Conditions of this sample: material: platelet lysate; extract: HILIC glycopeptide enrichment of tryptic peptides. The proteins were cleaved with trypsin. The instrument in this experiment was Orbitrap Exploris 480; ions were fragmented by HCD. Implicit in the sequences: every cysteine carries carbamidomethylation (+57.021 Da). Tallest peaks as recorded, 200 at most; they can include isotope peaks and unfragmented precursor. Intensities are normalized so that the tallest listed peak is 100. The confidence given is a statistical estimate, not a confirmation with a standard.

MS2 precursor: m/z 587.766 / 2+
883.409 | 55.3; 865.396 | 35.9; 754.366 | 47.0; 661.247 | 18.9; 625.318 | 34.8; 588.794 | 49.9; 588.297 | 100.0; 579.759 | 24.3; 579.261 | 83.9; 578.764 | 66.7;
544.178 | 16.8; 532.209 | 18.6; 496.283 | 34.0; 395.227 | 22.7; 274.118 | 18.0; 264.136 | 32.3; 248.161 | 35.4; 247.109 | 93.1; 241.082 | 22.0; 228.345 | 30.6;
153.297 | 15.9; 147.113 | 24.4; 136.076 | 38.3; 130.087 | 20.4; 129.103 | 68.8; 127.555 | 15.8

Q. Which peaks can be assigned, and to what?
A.
579.261,precursor-NH3 2+
129.103,y(1)-H2O
578.764,precursor-H2O 2+
883.409,y(7)
754.366,y(6)
136.076,immonium Y
865.396,y(7)-H2O
248.161,y(2)
625.318,y(5)
496.283,y(4)
264.136,a(2)
147.113,y(1)
579.759,precursor-NH3 2+ isotope
395.227,y(3)
130.087,y(1)-NH3
661.247,b(5)-H2O
532.209,b(4)-H2O
274.118,b(2)-H2O

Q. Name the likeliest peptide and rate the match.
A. QYEEETFTK, probability 0.99

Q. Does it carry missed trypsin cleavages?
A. No missed sites.